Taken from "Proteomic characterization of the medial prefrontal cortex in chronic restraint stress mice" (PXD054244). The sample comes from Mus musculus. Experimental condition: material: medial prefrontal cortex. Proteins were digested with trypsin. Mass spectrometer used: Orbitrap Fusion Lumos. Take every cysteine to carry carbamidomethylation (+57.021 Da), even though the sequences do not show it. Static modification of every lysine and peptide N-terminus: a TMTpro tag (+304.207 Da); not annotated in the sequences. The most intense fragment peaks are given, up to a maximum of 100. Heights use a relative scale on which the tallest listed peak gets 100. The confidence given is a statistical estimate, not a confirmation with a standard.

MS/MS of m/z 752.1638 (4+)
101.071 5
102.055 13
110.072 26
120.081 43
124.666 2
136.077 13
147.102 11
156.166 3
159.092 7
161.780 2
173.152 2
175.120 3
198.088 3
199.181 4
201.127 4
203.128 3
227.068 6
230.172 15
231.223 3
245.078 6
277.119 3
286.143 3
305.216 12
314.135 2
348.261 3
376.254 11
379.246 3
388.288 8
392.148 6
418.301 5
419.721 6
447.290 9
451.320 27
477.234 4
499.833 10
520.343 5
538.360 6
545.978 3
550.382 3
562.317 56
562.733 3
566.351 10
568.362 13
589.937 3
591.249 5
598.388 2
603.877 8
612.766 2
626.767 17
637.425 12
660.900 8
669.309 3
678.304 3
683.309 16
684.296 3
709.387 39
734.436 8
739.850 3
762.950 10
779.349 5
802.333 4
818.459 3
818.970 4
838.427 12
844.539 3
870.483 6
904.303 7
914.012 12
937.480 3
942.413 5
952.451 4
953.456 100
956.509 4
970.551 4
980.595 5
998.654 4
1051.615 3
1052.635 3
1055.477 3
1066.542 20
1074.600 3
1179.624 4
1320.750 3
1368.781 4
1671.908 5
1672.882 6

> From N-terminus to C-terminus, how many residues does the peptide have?
19 residues in total.

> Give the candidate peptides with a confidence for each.
AADFEDLLSSQGFNAHKDK (very high)

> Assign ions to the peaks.
- y1 +K, 451.320
- y2 +D, 566.351
- y3 +K, 998.654
- y3²⁺, 499.833
- y4²⁺ +H, 568.362
- y4³⁺, 379.246
- y5²⁺ +A, 603.877
- y6²⁺ +N, 660.900
- y7²⁺ +F, 734.436
- y8²⁺ +G, 762.950
- y10²⁺ +SQ, 870.483
- y11²⁺ +S, 914.012
- y12²⁺ +L, 970.551
- b1 +A, 376.254
- b2 +A, 447.290
- b3 +D, 562.317
- b4 +F, 709.387
- b5 +E, 838.427
- b6 +D, 953.456
- b7 +L, 1066.542
- b8 +L, 1179.624
- y9-NH3²⁺, 818.459
- a1, 348.261
- int(ED-H2O), 227.068
- int(ED), 245.078
- int(FE), 277.119
- int(DFE), 392.148
- immonium Q, 101.071
- immonium E, 102.055
- immonium H, 110.072
- immonium F, 120.081
- tag ion, 305.216

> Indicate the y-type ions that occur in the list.
y1, y2, y3, y4, y5, y6, y7, y8, y10, y11 and y12.

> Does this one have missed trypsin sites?
1 (after K17).

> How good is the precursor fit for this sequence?
Calculated m/z: 752.1592; error: +6.2 ppm.